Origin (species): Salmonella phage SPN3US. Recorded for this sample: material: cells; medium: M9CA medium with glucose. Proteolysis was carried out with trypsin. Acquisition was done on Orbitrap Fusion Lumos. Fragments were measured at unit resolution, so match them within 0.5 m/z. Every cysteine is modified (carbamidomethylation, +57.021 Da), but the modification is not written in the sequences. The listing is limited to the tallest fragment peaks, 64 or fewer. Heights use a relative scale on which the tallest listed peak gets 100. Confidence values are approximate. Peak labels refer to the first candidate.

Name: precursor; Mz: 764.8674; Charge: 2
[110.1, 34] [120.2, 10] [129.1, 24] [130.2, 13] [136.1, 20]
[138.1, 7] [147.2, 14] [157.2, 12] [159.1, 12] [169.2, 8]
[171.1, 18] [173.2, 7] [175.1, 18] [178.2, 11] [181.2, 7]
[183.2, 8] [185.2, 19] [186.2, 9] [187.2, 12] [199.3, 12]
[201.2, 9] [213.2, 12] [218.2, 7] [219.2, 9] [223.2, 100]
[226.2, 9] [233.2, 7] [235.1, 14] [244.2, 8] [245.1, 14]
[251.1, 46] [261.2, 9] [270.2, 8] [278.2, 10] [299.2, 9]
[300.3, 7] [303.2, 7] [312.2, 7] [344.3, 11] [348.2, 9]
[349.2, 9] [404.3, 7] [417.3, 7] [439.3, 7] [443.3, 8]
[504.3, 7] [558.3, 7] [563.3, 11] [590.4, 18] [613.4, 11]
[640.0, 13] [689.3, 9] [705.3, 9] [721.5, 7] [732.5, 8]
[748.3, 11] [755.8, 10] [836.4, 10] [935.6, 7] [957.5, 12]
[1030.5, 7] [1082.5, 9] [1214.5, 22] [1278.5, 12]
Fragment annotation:
147.2: y1
218.2: y2
404.3: y4
590.4: y5
705.3: y6
836.4: y7
935.6: y8
1278.5: y11
640.0: y11 2+
251.1: b2
348.2: b3
563.3: b9 2+
129.1: y1-H2O
201.2: y2-NH3
233.2: b2-H2O
223.2: a2
755.8: p-H2O 2+
159.1: imm W
Ranked matches:
* HIPM[Oxidation]VVMDWGEAK (0.95)
* HIPMVVM[Oxidation]DWGEAK (0.05)
The site of the modification is ambiguous.
PTMs: oxidation on M4
Calculated monoisotopic mass: 1527.7214 Da
Precursor mass error: -0.8 ppm
Share of listed intensity explained: 39%
Bonds covered: 9 of 12
Precursor neutral mass: 1527.720 Da
Order not fixed by the main ion series: H1-I2, M4-V5, G10-E11